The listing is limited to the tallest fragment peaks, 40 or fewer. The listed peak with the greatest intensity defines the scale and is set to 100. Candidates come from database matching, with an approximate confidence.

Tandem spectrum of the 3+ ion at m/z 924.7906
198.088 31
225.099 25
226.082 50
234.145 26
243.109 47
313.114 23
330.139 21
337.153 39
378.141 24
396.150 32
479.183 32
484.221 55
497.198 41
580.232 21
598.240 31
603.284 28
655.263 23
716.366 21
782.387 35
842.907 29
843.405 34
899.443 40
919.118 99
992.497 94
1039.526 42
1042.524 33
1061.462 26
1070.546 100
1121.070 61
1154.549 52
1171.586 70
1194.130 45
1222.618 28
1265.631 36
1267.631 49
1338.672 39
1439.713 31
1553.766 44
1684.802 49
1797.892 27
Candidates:
- QNSTTTGVSVIMNTALDKEGQIFCSK	confident
PTMs: none
Precursor mass error: +1.1 ppm
Backbone bonds with an ion: 18 of 25
From protein: Serine/threonine-protein kinase DCLK2 (Dclk2, Q6PGN3)
Taxon: Mus musculus
Stretches of unproven order: Q1-N2, G7-V8, S9-V10, K18-E19, G20-I22, S25-K26
Fragment matches: 234.145 y2 | 337.153 y3 | 484.221 y4 | 782.387 y7 | 1039.526 y9 | 1154.549 y10 | 1267.631 y11 | 1338.672 y12 | 1439.713 y13 | 1553.766 y14 | 1684.802 y15 | 842.907 y15++ | 1797.892 y16 | 899.443 y16++ | 992.497 y18++ | 1070.546 y20++ | 1121.070 y21++ | 1171.586 y22++ | 1265.631 y24++ | 243.109 b2 | 330.139 b3 | 225.099 b2-H2O | 226.082 b2-NH3 | 313.114 b3-NH3 | 919.118 parent-NH3+++ | 843.405 y15++ isotope

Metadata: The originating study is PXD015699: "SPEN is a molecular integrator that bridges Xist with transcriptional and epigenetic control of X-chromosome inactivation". The sample was obtained from Mus musculus. Sample conditions: material: nuclear extract; extract: GFP-trap immunoprecipitate. Protein digestion was performed with trypsin. Recorded with HCD fragmentation (instrument: Q Exactive HF-X).